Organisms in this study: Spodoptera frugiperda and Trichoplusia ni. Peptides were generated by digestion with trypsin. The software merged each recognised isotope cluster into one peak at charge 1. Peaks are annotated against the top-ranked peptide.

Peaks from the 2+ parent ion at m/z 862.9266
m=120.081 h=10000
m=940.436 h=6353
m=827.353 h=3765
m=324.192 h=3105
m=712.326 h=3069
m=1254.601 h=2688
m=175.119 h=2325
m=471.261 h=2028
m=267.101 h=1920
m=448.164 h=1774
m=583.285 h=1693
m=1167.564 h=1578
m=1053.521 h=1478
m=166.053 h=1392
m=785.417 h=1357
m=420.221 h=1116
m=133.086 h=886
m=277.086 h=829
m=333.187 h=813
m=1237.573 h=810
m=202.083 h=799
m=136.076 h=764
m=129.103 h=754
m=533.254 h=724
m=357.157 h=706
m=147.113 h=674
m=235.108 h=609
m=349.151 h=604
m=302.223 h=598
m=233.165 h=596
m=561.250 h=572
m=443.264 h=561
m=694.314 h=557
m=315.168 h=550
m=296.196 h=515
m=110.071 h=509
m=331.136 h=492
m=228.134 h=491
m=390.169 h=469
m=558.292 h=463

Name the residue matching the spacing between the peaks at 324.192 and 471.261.
Observed difference: 147.069. Matching residue: phenylalanine (F). Residue mass: 147.068.

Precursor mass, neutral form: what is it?
The neutral mass is 1723.839 Da, from (m/z − 1.00728) × 2.

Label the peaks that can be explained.
imm F: 120.081
imm Y: 136.076
y1: 175.119
internal SN: 202.083
internal NI: 228.134
internal FS: 235.108
a3: 296.196
internal SNI: 315.168
b3: 324.192
y3: 333.187
internal FSN: 349.151
y4: 420.221
a4: 443.264
b4: 471.261
b5: 558.292
y5: 583.285
y6-H2O: 694.314
y6: 712.326
b7: 785.417
y7: 827.353
y8: 940.436
y9: 1053.521
y10: 1167.564
y11-NH3: 1237.573
y11: 1254.601

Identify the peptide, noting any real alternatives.
  (-17.03)-QVLFSNIIDEYSSAR (prob. 99%)

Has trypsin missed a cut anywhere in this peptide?
None present.

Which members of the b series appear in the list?
b3, b4, b5 and b7.

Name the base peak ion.
You are looking at imm F at m/z 120.081, which corresponds to the immonium ion of phenylalanine.